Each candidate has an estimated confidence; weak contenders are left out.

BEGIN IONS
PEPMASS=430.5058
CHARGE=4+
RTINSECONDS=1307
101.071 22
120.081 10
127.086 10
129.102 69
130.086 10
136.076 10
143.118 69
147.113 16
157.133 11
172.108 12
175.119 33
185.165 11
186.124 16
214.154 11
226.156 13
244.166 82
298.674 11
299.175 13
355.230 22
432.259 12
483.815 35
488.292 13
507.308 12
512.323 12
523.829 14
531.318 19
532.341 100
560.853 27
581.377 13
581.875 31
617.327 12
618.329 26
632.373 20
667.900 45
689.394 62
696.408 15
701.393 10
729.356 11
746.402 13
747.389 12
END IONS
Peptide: AAGKGD[Carbamidomethyl]VPTKRPPVLR [0.35] / [Carbamidomethyl]-AAGKGDVPTKRPPVLR [0.30]
Positional isomers that this scan does not fully resolve.
Assignments (best match): 175.119 is y1+; 581.377 is y5+; 483.815 is y8++; 532.341 is y9++; 355.230 is y9+++; 581.875 is y10++; 667.900 is y11++; 696.408 is y12++; 507.308 is y13+++; 523.829 is y9-NH3++; 172.108 is a3+

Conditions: Sample from Mus musculus. Sample details: material: keratinocytes; genotype: Cre-inducible TurboID-MAP3K1 transgenic. The proteins had been digested by trypsin. Fragmentation was carried out by HCD, with Orbitrap Eclipse as the instrument.